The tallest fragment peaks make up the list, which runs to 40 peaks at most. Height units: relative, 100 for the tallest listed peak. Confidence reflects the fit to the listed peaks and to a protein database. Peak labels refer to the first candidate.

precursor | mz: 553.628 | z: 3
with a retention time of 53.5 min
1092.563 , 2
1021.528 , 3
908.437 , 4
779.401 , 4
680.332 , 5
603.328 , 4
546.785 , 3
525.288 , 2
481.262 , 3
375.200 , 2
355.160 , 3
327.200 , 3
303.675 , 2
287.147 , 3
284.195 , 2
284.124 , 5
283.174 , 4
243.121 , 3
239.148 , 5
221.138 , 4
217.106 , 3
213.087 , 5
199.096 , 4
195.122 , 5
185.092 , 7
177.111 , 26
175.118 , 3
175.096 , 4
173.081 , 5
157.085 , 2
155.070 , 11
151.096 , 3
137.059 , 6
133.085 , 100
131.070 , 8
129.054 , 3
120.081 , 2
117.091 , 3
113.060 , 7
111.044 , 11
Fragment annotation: 175.12 is y1; 680.33 is y5; 779.40 is y6; 908.44 is y7; 1021.53 is y8; 1092.56 is y9; 546.79 is y9²⁺; 603.33 is y10²⁺; 213.09 is b2; 284.12 is b3; 355.16 is b4; 185.09 is a2; 120.08 is immonium F
Peptide candidates:
1. DPAAVLALEVFDKDR [0.99]
Modified residues: none
Monoisotopic mass: 1657.8675 Da
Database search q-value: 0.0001
Precursor neutral mass: 1657.862 Da

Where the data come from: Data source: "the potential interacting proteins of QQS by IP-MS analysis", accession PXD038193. In terms of species, the sample is from Arabidopsis thaliana. Sample conditions: material: anthers; time: flower stage 12-15; genotype: wild type; extract: anti-FLAG immunoprecipitation. The digest was prepared with trypsin. Fragmentation by HCD; spectra measured on LTQ.